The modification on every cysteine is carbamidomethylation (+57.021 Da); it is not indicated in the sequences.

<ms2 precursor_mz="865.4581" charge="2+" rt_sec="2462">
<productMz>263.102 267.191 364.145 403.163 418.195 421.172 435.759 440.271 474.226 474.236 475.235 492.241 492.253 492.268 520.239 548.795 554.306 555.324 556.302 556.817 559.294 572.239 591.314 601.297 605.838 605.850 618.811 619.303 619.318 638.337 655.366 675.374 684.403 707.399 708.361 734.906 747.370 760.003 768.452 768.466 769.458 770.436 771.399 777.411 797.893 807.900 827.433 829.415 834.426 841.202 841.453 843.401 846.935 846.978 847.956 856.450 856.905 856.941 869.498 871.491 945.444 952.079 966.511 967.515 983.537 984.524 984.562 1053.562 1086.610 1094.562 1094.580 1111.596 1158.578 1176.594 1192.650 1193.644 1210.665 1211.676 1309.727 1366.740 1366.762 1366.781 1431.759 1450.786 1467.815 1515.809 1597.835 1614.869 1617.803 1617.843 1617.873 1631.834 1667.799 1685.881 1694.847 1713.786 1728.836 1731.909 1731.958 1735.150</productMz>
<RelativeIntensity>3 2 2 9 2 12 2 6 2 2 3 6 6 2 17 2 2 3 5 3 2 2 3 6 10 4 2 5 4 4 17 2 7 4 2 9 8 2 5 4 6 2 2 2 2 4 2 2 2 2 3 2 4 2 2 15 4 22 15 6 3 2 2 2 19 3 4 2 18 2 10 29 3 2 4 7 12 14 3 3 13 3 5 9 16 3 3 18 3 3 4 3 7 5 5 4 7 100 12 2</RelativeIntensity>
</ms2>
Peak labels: y3 +HKR (440.271), y4 +N (554.306), y5 +T (655.366), y6 +I (768.452), y7 +T (869.498), y8 +N (983.537), y8²⁺ (492.268), y9 +Q (1111.596), y9²⁺ (556.302), y10 +V (1210.665), y10²⁺ (605.838), y11 +V (1309.727), y12 +G (1366.762), y13 +T (1467.815), y14 +F (1614.869), b2 +DF (263.102), b3 +T (364.145), b4 +G (421.172), b5 +V (520.239), b6 +V (619.303), b7 +Q (747.370), b11 (1176.594), y5-NH3 (638.337), y8-NH3 (966.511), y9-NH3 (1094.562), y10-H2O (1192.650), y10-NH3 (1193.644), y12-NH3²⁺ (675.374), y13-NH3 (1450.786), y14-NH3 (1597.835), b4-H2O (403.163), b6-H2O (601.297), b8-H2O (843.401), b9-NH3 (945.444), b11-H2O (1158.578), a5 (492.241), a6 (591.314), precursor-H2O²⁺ (856.450), precursor-NH3²⁺ (856.941), y10 iso1 (1211.676)
Leading candidate: DFTGVVQNTITNHKR 99%
Molecular formula: C74H120N24O24; Matched intensity: 51%; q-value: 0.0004; Protein match: RHS repeat-associated core domain-containing protein (D1632_15395, A0A3M7L9P9); Protein's organism: Chryseobacterium nematophagum; Cleavage: one end was not made by the enzyme

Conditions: Origin (species): Chryseobacterium nematophagum. Conditions of this sample: material: culture supernatant (secreted proteins); genotype: wild type; time: overnight culture; extract: TCA precipitation. The digesting enzyme was trypsin. Source instrument: timsTOF HT.